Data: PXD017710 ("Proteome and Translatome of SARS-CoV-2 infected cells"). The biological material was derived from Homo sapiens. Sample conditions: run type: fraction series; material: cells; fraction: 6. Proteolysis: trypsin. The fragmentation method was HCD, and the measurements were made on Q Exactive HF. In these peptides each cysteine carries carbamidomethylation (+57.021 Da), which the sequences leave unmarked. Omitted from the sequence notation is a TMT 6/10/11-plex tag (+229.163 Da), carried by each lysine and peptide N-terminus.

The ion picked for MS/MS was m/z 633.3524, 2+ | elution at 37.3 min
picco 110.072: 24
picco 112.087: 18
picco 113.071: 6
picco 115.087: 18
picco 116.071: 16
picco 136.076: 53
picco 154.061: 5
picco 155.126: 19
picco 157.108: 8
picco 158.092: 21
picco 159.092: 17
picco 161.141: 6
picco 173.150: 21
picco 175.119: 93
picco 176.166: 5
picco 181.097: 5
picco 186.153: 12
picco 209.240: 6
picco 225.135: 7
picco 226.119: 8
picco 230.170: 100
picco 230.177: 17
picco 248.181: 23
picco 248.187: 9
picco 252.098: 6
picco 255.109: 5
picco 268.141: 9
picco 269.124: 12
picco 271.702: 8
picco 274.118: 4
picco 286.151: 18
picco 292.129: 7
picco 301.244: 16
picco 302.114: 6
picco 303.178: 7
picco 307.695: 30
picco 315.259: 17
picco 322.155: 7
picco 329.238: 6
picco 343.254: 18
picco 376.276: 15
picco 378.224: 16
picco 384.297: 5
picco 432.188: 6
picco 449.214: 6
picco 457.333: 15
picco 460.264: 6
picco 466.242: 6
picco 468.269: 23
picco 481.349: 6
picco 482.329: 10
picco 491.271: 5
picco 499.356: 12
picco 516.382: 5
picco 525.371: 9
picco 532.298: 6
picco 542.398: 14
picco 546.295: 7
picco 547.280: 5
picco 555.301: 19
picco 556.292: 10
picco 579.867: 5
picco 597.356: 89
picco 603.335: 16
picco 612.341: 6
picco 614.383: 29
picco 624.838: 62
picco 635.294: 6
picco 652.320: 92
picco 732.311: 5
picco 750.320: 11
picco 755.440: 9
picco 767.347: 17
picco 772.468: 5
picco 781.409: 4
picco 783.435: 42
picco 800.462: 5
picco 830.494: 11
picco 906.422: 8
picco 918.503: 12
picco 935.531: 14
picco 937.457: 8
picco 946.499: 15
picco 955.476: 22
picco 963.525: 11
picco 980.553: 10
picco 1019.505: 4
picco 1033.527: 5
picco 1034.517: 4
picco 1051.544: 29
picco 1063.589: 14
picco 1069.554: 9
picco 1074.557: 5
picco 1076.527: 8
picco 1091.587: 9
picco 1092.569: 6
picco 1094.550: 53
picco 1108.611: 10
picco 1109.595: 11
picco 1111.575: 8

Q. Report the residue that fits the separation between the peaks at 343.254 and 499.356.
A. The gap is 156.102, which matches arginine (R), residue mass 156.101.

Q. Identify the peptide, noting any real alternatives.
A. IRDWYQR
Estimated confidence: confident, 99%

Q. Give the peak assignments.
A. 175.119 y1; 303.178 y2; 466.242 y3; 652.320 y4; 767.347 y5; 343.254 b1; 499.356 b2; 614.383 b3; 800.462 b4; 963.525 b5; 1091.587 b6; 546.295 b6^2; 157.108 y1-H2O; 158.092 y1-NH3; 286.151 y2-NH3; 449.214 y3-NH3; 635.294 y4-NH3; 750.320 y5-NH3; 906.422 y6-NH3; 481.349 b2-H2O; 482.329 b2-NH3; 597.356 b3-NH3; 783.435 b4-NH3; 946.499 b5-NH3; 1074.557 b6-NH3; 315.259 a1; 772.468 a4; 935.531 a5; 1063.589 a6; 624.838 p-NH3^2; 274.118 int DW-CO; 292.129 int YQ; 302.114 int DW; 112.087 immonium R-NH3; 136.076 immonium Y; 159.092 immonium W; 230.170 tag ion

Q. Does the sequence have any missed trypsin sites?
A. The count is 1, after R2.

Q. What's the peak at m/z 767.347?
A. Identity of m/z 767.347: y5 - the last 5 residues (DWYQR), charge 1+.